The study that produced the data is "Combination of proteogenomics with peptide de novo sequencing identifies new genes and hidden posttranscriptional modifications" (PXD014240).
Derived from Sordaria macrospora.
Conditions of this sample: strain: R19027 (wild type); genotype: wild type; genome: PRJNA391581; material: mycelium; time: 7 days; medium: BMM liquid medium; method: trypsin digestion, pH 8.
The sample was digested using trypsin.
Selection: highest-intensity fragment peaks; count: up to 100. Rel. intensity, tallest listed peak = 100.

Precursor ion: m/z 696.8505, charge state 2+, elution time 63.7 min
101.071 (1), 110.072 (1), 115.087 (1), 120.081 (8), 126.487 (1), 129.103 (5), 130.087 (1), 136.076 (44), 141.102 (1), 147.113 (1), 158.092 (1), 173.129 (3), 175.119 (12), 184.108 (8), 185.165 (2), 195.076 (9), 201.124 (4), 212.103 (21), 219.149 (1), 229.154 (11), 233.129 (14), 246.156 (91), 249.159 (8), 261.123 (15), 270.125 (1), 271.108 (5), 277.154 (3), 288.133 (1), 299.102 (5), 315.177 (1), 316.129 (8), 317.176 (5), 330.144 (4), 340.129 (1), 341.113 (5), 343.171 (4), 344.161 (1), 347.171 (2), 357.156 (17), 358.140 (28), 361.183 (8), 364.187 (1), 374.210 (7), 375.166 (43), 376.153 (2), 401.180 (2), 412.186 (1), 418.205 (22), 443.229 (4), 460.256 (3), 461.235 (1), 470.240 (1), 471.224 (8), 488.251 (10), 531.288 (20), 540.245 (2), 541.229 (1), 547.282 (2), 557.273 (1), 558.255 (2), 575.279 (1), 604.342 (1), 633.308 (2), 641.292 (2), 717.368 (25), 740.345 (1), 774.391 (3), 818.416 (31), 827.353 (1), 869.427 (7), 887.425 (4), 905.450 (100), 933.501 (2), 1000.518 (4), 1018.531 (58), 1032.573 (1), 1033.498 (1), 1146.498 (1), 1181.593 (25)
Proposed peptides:
  NPYLSTWLGN[+0.9840]AR | firm, 99%
Modified residues: deamidation on N10 | Calculated monoisotopic mass: 1391.6834 Da | Mass error: +2.2 ppm | Backbone bonds with an ion: 10 of 11 | From protein: Glutaminase A (SMACR_02525, A0A8S8ZQD4) | Measured neutral mass: 1391.686 Da | Residues the ladder does not order: N1-P2
Interpreted peaks: 905.45 = y8+, 246.16 = y2+, 1018.53 = y9+, 136.08 = Imm-Y, 375.17 = b3+, 818.42 = y7+, 358.14 = b3-NH3+, 717.37 = y6+, 1181.59 = y10+, 418.21 = y4+, 212.10 = b2+, 531.29 = y5+, 357.16 = b3-H2O+, 261.12 = internal PY, 233.13 = internal PY-CO, 175.12 = y1+, 488.25 = b4+, 195.08 = b2-NH3+, 249.16 = internal YL-CO, 184.11 = a2+, 471.22 = b4-NH3+, 361.18 = y3+, 374.21 = internal PYL, 201.12 = internal LS, 343.17 = y3-H2O+, 1000.52 = y9-H2O+, 460.26 = a4+, 277.15 = internal YL, 173.13 = internal LS-CO, 347.17 = a3+, 401.18 = y4-NH3+, 558.26 = b5-NH3+, 270.13 = internal TW-H2O, 470.24 = b4-H2O+, 288.13 = internal TW, 158.09 = y1-NH3+, 557.27 = b5-H2O+, 575.28 = b5+, 364.19 = internal YLS